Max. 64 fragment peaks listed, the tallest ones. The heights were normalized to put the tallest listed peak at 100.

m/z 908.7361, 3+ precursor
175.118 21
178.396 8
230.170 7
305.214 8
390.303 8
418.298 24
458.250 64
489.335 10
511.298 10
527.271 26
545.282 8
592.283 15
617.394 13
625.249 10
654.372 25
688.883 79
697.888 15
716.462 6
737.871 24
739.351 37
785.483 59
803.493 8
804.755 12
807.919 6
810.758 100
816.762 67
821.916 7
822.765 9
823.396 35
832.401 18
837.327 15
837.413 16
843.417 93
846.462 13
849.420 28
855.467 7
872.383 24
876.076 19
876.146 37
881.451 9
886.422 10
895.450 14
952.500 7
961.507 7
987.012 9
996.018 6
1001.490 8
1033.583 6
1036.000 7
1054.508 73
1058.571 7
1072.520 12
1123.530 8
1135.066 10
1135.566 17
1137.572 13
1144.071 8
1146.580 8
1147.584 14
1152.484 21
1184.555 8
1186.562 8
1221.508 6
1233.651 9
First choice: (tmtpro)-IAQVS(ph)PGPRDS(ph)PAFPDS(ph)PWR
Probability correct: 95%
Modified residues: a TMTpro tag on the N-terminus, phosphorylation on S5, phosphorylation on S11 and phosphorylation on S17
Precursor mass error: -0.3 ppm
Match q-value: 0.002
Protein match: Inner centromere protein (INCENP, Q9NQS7)
Protein positions: 259-278
Organism: Homo sapiens
Neutral mass: 2723.186 Da
Peak identities: 175.118 -> y_1; 458.250 -> y_3; 625.249 -> y_4; 837.327 -> y_6; 1152.484 -> y_9; 418.298 -> b_1; 489.335 -> b_2; 617.394 -> b_3; 716.462 -> b_4; 527.271 -> y_4-H3PO4; 739.351 -> y_6-H3PO4; 886.422 -> y_7-H3PO4; 1054.508 -> y_9-H3PO4; 1221.508 -> y_10-H3PO4; 872.383 -> y_15-H3PO4++; 785.483 -> b_5-H3PO4; 654.372 -> b_10-H3PO4++; 737.871 -> b_11-H3PO4++; 821.916 -> b_13-H3PO4++; 895.450 -> b_14-H3PO4++; 1001.490 -> b_16-H3PO4++; 390.303 -> a_1; 876.076 -> p-H3PO4+++; 305.214 -> intact tag

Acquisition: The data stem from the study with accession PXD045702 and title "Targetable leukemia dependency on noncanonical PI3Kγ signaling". The sample comes from Homo sapiens. Sample details: extract: phosphopeptide enrichment (Fe-NTA). Protein cleavage by trypsin. The instrument was Orbitrap Fusion Lumos, and the fragmentation method was HCD.